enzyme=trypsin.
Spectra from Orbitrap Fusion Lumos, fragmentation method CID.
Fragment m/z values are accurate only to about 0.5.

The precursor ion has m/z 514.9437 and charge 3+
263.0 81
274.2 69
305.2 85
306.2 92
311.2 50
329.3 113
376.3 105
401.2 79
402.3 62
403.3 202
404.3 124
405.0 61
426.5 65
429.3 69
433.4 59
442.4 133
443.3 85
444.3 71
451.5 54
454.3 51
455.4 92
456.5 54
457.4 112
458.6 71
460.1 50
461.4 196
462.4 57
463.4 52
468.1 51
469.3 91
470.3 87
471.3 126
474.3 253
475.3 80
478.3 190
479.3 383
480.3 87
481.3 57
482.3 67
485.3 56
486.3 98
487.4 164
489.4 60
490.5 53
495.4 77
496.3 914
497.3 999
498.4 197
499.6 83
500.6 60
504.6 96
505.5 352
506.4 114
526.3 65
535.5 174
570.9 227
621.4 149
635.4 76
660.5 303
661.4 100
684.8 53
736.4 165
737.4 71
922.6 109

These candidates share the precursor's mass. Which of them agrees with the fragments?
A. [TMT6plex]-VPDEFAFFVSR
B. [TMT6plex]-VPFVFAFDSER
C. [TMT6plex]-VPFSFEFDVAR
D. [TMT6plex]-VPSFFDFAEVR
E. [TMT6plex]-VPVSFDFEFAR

D

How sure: 0.99
Peak annotations:
- 274.2: y2
- 403.3: y3
- 474.3: y4
- 621.4: y5
- 311.2: y5²⁺
- 736.4: y6
- 442.4: y7²⁺
- 329.3: b1
- 426.5: b2
- 660.5: b4
- 922.6: b6
- 535.5: b7²⁺
- 570.9: b8²⁺
- 635.4: b9²⁺
- 495.4: b3-H2O
- 526.3: b7-H2O²⁺
- 475.3: y4 iso1
- 661.4: b4 iso1
- 737.4: y6 iso1